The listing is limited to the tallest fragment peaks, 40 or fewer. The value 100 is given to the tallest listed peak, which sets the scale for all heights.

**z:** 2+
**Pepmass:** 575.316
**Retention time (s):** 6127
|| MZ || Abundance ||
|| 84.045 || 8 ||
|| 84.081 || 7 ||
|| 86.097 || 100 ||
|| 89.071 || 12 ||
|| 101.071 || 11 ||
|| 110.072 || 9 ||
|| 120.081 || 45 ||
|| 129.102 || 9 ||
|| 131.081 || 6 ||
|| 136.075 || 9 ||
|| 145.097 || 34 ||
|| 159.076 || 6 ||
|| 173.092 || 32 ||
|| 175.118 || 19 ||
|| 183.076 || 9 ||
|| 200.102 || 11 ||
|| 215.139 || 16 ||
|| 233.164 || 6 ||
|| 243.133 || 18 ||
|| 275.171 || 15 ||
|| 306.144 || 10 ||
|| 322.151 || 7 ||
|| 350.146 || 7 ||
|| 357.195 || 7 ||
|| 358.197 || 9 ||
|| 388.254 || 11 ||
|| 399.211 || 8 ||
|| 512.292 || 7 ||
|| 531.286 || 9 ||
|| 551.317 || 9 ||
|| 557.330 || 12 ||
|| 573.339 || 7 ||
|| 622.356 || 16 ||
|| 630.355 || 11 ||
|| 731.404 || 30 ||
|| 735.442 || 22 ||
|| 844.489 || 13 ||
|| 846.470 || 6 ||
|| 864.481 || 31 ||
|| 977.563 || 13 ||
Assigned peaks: 175.12 [y1], 531.29 [y4], 630.36 [y5], 731.40 [y6], 844.49 [y7], 159.08 [b2], 306.14 [b3], 131.08 [a2], 215.14 [int LT], 84.05 [imm. Q-NH3], 86.10 [imm. L/I], 101.07 [imm. Q], 120.08 [imm. F]
Suggested sequence: SAFLTVQLDR - 0.99
PTMs: none | Monoisotopic mass: 1148.6190 Da | Cleavages seen: 6 of 9 | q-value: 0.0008 | Protein's organism: Mus musculus | Cleavage: one end was not made by the enzyme | Order taken from the database: S1-A2, Q7-D9

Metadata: Sample from Mus musculus. Proteins were digested with trypsin. For these measurements the instrument was Q Exactive Plus.